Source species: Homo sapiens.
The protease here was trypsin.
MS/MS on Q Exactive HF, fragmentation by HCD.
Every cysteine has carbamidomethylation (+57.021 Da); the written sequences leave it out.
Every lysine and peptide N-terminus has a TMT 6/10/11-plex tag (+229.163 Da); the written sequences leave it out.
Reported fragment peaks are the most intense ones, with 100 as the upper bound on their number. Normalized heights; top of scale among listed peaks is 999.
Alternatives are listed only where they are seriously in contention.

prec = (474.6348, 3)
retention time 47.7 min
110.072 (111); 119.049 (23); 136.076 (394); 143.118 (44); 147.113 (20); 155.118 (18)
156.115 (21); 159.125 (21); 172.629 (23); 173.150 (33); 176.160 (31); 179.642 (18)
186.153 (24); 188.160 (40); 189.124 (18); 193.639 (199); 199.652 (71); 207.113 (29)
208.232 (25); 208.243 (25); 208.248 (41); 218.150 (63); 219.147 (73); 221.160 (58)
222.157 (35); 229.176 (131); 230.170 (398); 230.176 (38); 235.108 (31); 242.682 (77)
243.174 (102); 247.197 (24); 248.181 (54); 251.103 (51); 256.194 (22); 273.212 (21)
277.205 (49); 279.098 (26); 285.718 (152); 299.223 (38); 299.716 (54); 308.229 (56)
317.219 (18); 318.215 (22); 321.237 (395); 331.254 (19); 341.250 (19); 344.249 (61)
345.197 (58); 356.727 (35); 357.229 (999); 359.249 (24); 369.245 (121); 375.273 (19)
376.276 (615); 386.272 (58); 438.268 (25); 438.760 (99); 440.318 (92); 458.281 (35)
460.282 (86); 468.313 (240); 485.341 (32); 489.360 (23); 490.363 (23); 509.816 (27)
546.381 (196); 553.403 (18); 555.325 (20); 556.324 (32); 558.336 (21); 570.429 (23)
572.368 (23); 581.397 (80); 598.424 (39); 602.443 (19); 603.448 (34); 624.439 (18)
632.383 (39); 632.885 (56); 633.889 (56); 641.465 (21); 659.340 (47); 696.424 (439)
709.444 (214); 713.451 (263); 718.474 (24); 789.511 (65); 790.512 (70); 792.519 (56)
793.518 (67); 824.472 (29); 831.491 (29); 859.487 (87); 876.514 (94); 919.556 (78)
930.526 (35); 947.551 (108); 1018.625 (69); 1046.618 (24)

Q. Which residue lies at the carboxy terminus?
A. Residue: lysine (K).

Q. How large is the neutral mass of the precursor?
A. Computed: 1420.883 Da. Method: (m/z − 1.00728) × 3.

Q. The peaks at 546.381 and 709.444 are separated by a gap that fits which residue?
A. The separation is 163.063, consistent with tyrosine (Y) at residue mass 163.063.

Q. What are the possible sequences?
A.
* RVIDYAVK	almost certain

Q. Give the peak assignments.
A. y1 at 376.276 | y3 at 546.381 | y4 at 709.444 | y5 at 824.472 | b1 at 386.272 | b1^2 at 193.639 | b2 at 485.341 | b2^2 at 243.174 | b3 at 598.424 | b3^2 at 299.716 | b4 at 713.451 | b4^2 at 357.229 | b5 at 876.514 | b5^2 at 438.760 | b6 at 947.551 | b7 at 1046.618 | y1-17 at 359.249 | y7-18^2 at 509.816 | b2-17 at 468.313 | b3-17 at 581.397 | b4-17 at 696.424 | b5-17 at 859.487 | b6-17 at 930.526 | a3 at 570.429 | a6 at 919.556 | a7 at 1018.625 | internal YA-28 at 207.113 | internal YA at 235.108 | internal DY-28 at 251.103 | internal DY at 279.098 | immonium Y at 136.076 | intact tag at 230.170

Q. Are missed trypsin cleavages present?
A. 1 skipped, after R1.

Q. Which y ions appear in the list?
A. y1, y3, y4 and y5.

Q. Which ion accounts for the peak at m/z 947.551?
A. Peak m/z 947.551 -> b6: the first 6 residues (RVIDYA), charge 1+.

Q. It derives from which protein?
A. Electron transfer flavoprotein subunit beta (ETFB, P38117), residues 12 to 19.